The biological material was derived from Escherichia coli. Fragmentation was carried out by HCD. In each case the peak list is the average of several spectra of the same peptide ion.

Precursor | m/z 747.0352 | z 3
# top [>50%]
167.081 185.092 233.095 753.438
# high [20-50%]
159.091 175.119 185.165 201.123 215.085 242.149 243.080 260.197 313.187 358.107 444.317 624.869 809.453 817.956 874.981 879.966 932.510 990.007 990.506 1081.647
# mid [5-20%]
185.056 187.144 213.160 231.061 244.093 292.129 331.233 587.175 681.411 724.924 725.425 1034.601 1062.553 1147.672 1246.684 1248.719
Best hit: EMDDNEGSLTLATRFDLAIK (near certain, 99%)
Molecular formula: C95H155N25O35S
Theoretical neutral mass: 2238.0838 Da
Bond coverage: 12 of 19
Source protein: Bifunctional purine biosynthesis protein PurH (purH, P15639)
Organism: Escherichia coli
Residues the ladder does not order: E1-M2, A12-D16, I19-K20
Fragment ions: 260.197 = y2 | 331.233 = y3 | 444.317 = y4 | 1034.601 = y9 | 1147.672 = y10 | 1248.719 = y11 | 624.869 = y11++ | 681.411 = y12++ | 724.924 = y13++ | 753.438 = y14++ | 817.956 = y15++ | 874.981 = y16++ | 990.007 = y18++ | 809.453 = y15-NH3++ | 243.080 = b2-H2O | 358.107 = b3-H2O | 587.175 = b5-H2O | 233.095 = a2 | 201.123 = SL internal | 231.061 = DD internal | 244.093 = NE internal | 725.425 = y13++ isotope | 990.506 = y18++ isotope